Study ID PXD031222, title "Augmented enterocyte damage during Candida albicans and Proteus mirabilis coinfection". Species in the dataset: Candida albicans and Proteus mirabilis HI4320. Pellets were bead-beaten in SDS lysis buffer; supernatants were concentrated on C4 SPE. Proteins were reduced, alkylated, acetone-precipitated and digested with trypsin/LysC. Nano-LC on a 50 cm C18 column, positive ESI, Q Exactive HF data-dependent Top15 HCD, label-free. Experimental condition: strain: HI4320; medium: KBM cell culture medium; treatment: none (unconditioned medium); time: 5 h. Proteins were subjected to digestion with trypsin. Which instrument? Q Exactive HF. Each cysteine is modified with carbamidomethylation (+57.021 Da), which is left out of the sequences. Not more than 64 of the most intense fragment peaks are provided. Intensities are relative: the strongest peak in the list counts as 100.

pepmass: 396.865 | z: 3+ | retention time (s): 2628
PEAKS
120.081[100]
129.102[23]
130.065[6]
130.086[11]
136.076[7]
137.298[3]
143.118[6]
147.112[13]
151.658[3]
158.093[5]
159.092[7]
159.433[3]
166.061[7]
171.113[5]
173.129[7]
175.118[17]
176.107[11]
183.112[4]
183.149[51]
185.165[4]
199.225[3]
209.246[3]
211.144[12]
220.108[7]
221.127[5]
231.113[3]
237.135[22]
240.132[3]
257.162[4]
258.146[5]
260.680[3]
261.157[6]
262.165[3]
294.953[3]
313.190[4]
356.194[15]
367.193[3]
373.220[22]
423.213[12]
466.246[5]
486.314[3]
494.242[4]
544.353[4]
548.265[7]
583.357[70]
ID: VHWAFDGTQK
P(correct): 0.99
Close rivals: none found
Theoretical neutral mass: 1187.5724 Da
Bonds covered: 4 of 9
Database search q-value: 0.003
Protein's organism: Proteus mirabilis
Observed mass: 1187.573 Da
Order not fixed by the main ion series: V1-H2, A4-F5, D6-Q9
Ions assigned: {"y1": 147.112, "y5": 548.265, "b2": 237.135, "b3": 423.213, "y1-H2O": 129.102, "y1-NH3": 130.086, "y2-H2O": 257.162, "y2-NH3": 258.146, "imm(F)": 120.081, "imm(W)": 159.092}